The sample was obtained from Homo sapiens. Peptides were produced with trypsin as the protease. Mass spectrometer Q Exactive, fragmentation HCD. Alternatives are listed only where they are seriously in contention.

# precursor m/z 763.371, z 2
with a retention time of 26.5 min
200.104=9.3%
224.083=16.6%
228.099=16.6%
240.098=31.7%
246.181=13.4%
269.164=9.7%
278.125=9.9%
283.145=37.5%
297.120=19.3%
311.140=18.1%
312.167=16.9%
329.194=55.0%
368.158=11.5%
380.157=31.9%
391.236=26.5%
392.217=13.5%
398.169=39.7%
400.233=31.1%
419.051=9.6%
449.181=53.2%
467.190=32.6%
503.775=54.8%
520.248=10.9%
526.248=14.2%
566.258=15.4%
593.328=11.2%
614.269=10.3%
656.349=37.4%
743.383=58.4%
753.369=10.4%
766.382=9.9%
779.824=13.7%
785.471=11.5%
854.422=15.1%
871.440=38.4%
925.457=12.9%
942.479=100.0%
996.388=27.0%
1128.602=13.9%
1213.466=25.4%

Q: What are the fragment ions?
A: 329.194 -> y3 +PGR, 400.233 -> y4 +A, 656.349 -> y7 +GAQ, 743.383 -> y8 +S, 871.440 -> y9 +Q, 942.479 -> y10 +A, 240.098 -> b2 +(-17.03)-QQ, 297.120 -> b3 +G, 398.169 -> b4 +T, 312.167 -> y3-NH3, 854.422 -> y9-NH3, 925.457 -> y10-NH3, 380.157 -> b4-H2O, 467.190 -> b5-H2O, 566.258 -> b6-H2O, 200.104 -> int(AQ)

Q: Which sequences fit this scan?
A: (-17.03)-QQGTSVAQSGAQAPGR [near certain, 99%]

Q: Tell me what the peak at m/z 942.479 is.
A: m/z 942.479 is assigned as y10, that is, the last 10 residues (AQSGAQAPGR), charge 1+.

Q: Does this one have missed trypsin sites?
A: No missed sites.